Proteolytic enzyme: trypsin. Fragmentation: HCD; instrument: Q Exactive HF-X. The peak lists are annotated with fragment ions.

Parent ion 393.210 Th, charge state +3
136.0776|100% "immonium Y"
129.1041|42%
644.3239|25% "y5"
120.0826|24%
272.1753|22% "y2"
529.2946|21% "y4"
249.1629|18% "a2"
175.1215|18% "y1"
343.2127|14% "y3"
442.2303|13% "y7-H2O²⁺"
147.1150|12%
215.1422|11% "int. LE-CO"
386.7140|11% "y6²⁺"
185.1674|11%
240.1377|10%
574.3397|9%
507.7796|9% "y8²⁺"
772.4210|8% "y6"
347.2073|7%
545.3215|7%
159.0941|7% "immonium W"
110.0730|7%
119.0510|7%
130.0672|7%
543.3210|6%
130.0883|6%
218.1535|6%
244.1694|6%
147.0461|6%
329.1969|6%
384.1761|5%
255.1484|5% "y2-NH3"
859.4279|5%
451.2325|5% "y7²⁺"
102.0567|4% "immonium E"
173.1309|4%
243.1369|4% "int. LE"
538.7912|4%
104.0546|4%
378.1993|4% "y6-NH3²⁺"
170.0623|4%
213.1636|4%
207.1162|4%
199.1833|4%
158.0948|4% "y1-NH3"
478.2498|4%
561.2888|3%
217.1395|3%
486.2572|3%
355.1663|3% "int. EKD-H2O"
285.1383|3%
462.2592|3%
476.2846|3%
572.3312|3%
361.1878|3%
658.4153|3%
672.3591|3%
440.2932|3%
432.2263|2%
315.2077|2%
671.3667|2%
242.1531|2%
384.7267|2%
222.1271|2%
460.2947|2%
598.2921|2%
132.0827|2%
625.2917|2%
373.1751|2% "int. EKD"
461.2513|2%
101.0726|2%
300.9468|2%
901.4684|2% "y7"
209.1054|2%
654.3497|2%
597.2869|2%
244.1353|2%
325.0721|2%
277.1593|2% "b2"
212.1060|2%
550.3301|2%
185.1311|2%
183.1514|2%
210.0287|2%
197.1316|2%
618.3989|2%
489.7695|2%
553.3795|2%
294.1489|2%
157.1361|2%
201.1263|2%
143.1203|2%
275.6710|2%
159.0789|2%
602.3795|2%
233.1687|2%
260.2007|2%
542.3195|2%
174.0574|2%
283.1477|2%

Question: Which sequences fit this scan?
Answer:
* YLEKDWAPR, probability 0.99
Probable co-eluting peptide: KTPIIM(+15.99)MTAR/3 at m/z 393.22, with 347.21 = y3, 440.29 = b4, 478.25 = y4, 553.38 = b5, 625.29 = y5